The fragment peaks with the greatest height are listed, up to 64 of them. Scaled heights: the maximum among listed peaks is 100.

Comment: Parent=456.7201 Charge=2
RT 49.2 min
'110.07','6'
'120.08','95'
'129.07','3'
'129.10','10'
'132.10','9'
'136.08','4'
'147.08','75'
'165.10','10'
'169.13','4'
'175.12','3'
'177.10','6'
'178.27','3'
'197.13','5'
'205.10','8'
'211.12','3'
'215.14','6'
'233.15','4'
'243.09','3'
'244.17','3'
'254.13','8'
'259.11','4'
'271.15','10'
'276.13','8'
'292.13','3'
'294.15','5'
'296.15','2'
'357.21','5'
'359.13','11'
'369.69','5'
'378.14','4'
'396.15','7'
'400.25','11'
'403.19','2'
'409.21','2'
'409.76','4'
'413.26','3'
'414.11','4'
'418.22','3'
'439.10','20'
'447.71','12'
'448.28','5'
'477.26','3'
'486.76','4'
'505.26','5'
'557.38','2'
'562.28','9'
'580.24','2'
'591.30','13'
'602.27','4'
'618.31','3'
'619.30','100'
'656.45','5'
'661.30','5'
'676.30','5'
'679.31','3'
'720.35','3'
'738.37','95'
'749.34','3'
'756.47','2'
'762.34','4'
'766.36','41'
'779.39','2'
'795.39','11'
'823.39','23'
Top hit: NRFSGGFGA 0.99
Mods: none
Molecular formula: C40H57N13O12
Precursor error: +0.7 ppm
Intensity explained: 72%
Backbone bonds with an ion: 6 of 8
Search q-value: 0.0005
Protein: ATP-dependent RNA helicase DDX3Y (DDX3Y, O15523)
Residues: 589-597
Protein's organism: Homo sapiens
Precursor neutral mass: 911.426 Da
Assignments:
120.08 → immonium F
129.07 → y2-H2O
147.08 → y2
177.10 → internal-GF-CO
205.10 → internal-GF
254.13 → b2-NH3
271.15 → b2
276.13 → y3-H2O
292.13 → internal-FSG
294.15 → y3
403.19 → b8-H2O++
418.22 → b3
447.71 → precursor-H2O++
477.26 → a4
505.26 → b4
591.30 → a6
602.27 → b6-NH3
619.30 → b6
738.37 → a7
749.34 → b7-NH3
766.36 → b7
795.39 → a8
823.39 → b8

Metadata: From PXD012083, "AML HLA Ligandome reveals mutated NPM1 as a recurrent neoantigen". organism=Homo sapiens. Sample conditions: clinical group: acute myeloid leukemia; extract: HLA-bound peptides (immunoprecipitation). The experiment did not involve protease digestion of the sample. Fragmented using HCD.